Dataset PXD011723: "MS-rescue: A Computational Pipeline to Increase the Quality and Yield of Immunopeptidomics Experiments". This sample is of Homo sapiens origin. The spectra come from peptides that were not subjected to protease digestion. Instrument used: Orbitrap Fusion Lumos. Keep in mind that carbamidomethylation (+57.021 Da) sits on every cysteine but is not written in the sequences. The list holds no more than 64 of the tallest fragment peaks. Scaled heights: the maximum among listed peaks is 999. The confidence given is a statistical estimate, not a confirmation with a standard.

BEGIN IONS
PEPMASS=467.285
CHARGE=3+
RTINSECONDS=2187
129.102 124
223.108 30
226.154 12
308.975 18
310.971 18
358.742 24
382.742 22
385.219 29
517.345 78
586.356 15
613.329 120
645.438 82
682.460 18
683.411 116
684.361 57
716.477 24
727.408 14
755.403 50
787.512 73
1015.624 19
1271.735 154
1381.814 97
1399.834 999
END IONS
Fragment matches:
- y4, 517.35
- y5, 645.44
- y6, 716.48
- y6 2+, 358.74
- y7, 787.51
- y9, 1015.62
- b3, 385.22
- b5, 613.33
- b6, 684.36
- b7, 755.40
- y1-H2O, 129.10
- a7, 727.41
- prec, 1399.83
Potential peptides:
1) RLDLDAAKTRLK 0.90
Elemental formula: C60H110N20O18
Monoisotopic mass: 1398.8307 Da
Intensity explained: 77%
Bond coverage: 5 of 11
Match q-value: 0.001
Neutral mass: 1398.833 Da
Residues whose order the peaks leave open: R1-D3, L4-D5, T9-K12